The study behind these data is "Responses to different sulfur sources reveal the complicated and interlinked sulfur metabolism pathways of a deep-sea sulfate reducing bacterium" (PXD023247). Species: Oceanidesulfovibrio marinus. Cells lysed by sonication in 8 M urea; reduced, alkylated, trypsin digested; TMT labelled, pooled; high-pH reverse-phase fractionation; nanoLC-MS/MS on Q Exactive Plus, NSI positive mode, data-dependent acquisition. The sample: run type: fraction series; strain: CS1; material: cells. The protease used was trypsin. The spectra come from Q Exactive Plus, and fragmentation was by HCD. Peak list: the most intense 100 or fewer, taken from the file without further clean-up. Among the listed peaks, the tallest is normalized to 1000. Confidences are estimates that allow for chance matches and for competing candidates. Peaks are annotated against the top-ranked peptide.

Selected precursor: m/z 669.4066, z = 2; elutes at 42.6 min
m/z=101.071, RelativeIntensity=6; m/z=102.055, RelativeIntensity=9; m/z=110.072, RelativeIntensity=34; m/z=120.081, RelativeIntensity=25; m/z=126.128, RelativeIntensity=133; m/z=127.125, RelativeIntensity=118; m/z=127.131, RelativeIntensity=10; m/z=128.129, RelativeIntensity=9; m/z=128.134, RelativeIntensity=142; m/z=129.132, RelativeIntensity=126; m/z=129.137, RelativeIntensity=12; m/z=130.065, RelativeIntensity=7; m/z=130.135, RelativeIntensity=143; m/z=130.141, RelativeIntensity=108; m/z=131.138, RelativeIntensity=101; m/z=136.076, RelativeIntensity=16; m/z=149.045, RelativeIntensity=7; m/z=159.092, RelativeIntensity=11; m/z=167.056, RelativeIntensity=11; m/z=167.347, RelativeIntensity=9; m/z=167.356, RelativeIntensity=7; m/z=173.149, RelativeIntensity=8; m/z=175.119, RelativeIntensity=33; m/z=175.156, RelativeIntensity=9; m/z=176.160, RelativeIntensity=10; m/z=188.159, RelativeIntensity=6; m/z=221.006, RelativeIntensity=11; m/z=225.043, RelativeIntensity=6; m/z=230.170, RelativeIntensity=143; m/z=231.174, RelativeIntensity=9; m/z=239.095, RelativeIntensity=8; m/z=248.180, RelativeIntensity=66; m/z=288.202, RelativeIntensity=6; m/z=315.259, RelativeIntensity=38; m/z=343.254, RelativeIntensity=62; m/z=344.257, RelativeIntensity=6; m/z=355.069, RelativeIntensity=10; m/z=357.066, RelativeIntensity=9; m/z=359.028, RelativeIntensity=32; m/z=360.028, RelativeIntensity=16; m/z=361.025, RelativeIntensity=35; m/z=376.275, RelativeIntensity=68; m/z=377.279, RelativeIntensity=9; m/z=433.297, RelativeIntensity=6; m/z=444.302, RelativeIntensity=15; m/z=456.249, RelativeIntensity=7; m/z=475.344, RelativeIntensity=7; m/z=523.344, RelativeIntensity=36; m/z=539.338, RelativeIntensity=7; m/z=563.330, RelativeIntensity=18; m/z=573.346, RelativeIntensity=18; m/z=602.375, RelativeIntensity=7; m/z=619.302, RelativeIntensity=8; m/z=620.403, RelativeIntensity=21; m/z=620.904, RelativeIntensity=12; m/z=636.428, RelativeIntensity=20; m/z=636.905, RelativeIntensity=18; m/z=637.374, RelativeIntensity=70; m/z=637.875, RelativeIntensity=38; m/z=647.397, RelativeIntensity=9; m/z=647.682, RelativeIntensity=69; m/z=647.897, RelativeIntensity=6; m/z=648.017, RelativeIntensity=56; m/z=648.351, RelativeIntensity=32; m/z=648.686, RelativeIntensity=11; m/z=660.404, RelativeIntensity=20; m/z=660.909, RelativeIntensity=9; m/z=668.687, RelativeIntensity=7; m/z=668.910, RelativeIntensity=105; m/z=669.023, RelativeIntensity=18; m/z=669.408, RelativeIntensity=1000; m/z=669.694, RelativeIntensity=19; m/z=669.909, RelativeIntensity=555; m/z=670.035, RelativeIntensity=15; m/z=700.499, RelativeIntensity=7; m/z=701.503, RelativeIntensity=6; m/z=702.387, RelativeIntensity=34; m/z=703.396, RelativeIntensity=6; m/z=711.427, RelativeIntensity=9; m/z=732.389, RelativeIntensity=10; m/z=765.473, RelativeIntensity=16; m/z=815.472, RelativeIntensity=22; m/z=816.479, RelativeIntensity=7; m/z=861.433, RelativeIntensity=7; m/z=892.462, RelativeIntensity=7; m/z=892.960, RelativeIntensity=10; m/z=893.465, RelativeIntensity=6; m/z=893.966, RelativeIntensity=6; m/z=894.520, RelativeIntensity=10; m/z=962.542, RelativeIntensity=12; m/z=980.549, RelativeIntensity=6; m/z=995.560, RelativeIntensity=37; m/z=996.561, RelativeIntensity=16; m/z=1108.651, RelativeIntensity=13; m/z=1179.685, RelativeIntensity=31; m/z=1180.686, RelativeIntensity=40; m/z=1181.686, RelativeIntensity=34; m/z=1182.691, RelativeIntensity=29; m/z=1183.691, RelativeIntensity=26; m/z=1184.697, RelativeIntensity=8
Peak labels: 376.275 [y1 +K(tmt)], 523.344 [y2 +F], 636.428 [y3 +I], 765.473 [y4 +E], 894.520 [y5 +E], 995.560 [y6 +T], 343.254 [b1 +(tmt)-L], 444.302 [b2 +T], 573.346 [b3 +E], 702.387 [b4 +E], 815.472 [b5 +I], 962.542 [b6 +F], 315.259 [a1], 660.404 [prec-H2O++], 669.408 [prec++], 102.055 [immonium E], 120.081 [immonium F], 230.170 [tag ion], 126.128 [tag reporter], 127.125 [tag reporter], 127.131 [tag reporter], 128.129 [tag reporter], 128.134 [tag reporter], 129.132 [tag reporter], 129.137 [tag reporter], 130.135 [tag reporter], 130.141 [tag reporter], 131.138 [tag reporter], 231.174 [tag ion isotope], 344.257 [b1 isotope], 377.279 [y1 isotope], 660.909 [prec-H2O++ isotope], 669.909 [prec++ isotope], 703.396 [b4 isotope], 816.479 [b5 isotope], 996.561 [y6 isotope]
Assignment: (tmt)-LTEEIFK(tmt)
Match confidence: 99%
Mods: a TMT 6/10/11-plex tag on the N-terminus and a TMT 6/10/11-plex tag on K7
Formula: C57[13C]8H106N10[15N]2O17
Calculated mass: 1336.8008 Da
Cleavages seen: 6 of 6
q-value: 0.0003
Neutral mass: 1336.799 Da
Residues whose order the peaks leave open: none